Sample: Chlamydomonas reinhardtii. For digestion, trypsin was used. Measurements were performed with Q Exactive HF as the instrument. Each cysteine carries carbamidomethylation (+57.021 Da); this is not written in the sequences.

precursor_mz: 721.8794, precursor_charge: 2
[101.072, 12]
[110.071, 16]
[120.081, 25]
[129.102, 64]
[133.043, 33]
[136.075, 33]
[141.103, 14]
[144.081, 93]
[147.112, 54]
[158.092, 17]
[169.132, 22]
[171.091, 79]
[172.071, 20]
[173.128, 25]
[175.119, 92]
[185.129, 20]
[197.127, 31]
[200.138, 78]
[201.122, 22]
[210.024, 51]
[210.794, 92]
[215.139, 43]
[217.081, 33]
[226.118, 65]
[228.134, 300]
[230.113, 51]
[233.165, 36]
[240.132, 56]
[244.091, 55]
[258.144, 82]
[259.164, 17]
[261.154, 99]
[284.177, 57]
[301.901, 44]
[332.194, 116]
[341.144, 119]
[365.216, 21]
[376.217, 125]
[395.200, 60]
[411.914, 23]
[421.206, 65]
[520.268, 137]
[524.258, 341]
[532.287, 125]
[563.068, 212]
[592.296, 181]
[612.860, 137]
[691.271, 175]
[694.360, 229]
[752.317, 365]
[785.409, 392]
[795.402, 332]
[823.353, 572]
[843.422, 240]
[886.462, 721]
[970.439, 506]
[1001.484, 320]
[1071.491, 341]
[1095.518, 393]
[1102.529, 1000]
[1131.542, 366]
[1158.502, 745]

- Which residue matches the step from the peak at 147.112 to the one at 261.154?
  The match is asparagine (N): gap 114.042, residue mass 114.043.

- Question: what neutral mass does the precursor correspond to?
  Neutral mass: 1441.744 Da; formula: (m/z − 1.00728) × 2.

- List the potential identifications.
  INLTDTPDQIANK
Confidence: almost certain, 99%
Could also be: -

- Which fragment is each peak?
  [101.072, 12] Q immonium
[110.071, 16] ?
[120.081, 25] ?
[129.102, 64] y1-H2O
[133.043, 33] ?
[136.075, 33] ?
[141.103, 14] ?
[144.081, 93] ?
[147.112, 54] y1
[158.092, 17] ?
[169.132, 22] ?
[171.091, 79] ?
[172.071, 20] ?
[173.128, 25] ?
[175.119, 92] ?
[185.129, 20] ?
[197.127, 31] ?
[200.138, 78] a2
[201.122, 22] ?
[210.024, 51] ?
[210.794, 92] ?
[215.139, 43] ?
[217.081, 33] ?
[226.118, 65] ?
[228.134, 300] b2
[230.113, 51] ?
[233.165, 36] ?
[240.132, 56] ?
[244.091, 55] ?
[258.144, 82] ?
[259.164, 17] ?
[261.154, 99] y2
[284.177, 57] ?
[301.901, 44] ?
[332.194, 116] y3
[341.144, 119] internal PDQ
[365.216, 21] ?
[376.217, 125] ?
[395.200, 60] ?
[411.914, 23] ?
[421.206, 65] ?
[520.268, 137] ?
[524.258, 341] ?
[532.287, 125] ?
[563.068, 212] ?
[592.296, 181] ?
[612.860, 137] ?
[691.271, 175] ?
[694.360, 229] ?
[752.317, 365] ?
[785.409, 392] y7
[795.402, 332] ?
[823.353, 572] ?
[843.422, 240] ?
[886.462, 721] y8
[970.439, 506] ?
[1001.484, 320] y9
[1071.491, 341] ?
[1095.518, 393] ?
[1102.529, 1000] y10
[1131.542, 366] ?
[1158.502, 745] ?

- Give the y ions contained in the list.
  y1, y2, y3, y7, y8, y9 and y10.

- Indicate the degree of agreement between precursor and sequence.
  m/z (calc) = 721.8779; error = +2.1 ppm.

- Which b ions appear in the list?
  b2.

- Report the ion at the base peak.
  Peak at m/z 1102.529, assigned y10: the last 10 residues (TDTPDQIANK), charge 1+.